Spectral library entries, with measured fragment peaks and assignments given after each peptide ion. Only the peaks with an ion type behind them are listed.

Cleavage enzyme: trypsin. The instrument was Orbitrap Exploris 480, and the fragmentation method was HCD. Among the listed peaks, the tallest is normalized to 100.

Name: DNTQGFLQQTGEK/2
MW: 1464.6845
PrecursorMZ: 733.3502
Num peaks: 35
101.07 9 imm Q
102.06 7 imm E
120.08 7 imm F
129.10 22 y1-H2O+
147.11 12 y1+
202.08 5 a2+
212.10 8 TQ-H2O internal
213.05 5 b2-NH3+
230.08 31 b2+
230.11 12 TQ internal
303.13 4 a3+
313.11 15 b3-H2O+
331.12 16 b3+
333.18 12 y3+
434.23 17 y4+
441.17 7 b4-H2O+
516.21 5 b5+
544.28 5 y5-H2O+
545.26 6 y5-NH3+
559.29 7 y10-H2O++
562.28 17 y5+
609.81 9 y11-H2O++
618.81 5 y11++
646.24 6 b6-NH3+
672.33 6 y6-H2O+
673.32 10 y6-NH3+
690.34 27 y6+
759.33 4 b7-NH3+
803.43 42 y7+
950.50 24 y8+
990.49 5 y9-NH3+
1007.52 100 y9+
1118.55 16 y10-NH3+
1135.58 20 y10+
1236.62 8 y11+
Estimated probability: 0.99

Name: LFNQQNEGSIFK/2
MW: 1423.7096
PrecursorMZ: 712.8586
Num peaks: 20
101.07 18 imm Q
102.06 28 imm E
120.08 91 imm F
129.10 100 y1-H2O+
130.09 11 y1-NH3+
147.11 30 y1+
233.17 86 a2+
261.16 40 b2+
294.18 34 y2+
375.20 12 b3+
486.23 14 b4-NH3+
551.32 26 y5+
582.79 10 y10++
794.41 51 y7+
905.44 25 y8-NH3+
922.47 42 y8+
1033.50 23 y9-NH3+
1050.52 29 y9+
1147.54 21 y10-NH3+
1164.57 65 y10+
Estimated probability: 0.90